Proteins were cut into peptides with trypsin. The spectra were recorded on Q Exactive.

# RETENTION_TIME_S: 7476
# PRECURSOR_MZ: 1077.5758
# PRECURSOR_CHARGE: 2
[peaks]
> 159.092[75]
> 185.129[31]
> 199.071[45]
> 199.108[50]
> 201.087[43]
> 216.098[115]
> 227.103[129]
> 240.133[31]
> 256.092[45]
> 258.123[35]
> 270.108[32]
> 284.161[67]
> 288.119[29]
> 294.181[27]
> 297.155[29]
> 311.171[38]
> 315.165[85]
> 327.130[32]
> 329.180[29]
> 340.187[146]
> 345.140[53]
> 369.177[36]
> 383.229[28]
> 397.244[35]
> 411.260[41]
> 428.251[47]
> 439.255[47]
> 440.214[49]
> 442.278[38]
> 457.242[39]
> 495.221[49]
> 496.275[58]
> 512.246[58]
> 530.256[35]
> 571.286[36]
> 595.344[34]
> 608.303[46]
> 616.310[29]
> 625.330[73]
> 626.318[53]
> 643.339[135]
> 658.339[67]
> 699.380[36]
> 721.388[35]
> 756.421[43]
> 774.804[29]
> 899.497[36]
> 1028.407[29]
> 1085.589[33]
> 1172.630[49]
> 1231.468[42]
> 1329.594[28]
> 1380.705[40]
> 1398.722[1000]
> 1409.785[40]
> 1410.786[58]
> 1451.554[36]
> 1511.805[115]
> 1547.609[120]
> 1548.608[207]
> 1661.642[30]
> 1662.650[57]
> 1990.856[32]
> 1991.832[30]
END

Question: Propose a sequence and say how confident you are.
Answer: SQLSNLIPESSVSIAGELGPR
Conf.: 99%

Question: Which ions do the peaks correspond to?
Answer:
- int. IA, 185.13
- b(2)-17, 199.07
- int. PE-28, 199.11
- b(2), 216.10
- int. PE, 227.10
- int. LSN-18, 297.16
- b(3)-18, 311.17
- int. LSN, 315.17
- b(3), 329.18
- int. IPE, 340.19
- int. LSNL, 428.25
- y(4), 442.28
- b(5)-18, 512.25
- b(5), 530.26
- b(6)-18, 625.33
- b(6)-17, 626.32
- b(6), 643.34
- y(7), 699.38
- b(7), 756.42
- y(9), 899.50
- y(11), 1085.59
- y(12), 1172.63
- y(14)-18, 1380.71
- y(14), 1398.72
- y(15), 1511.81

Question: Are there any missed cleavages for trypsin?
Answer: Zero missed sites.

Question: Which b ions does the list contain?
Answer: b2, b3, b5, b6 and b7.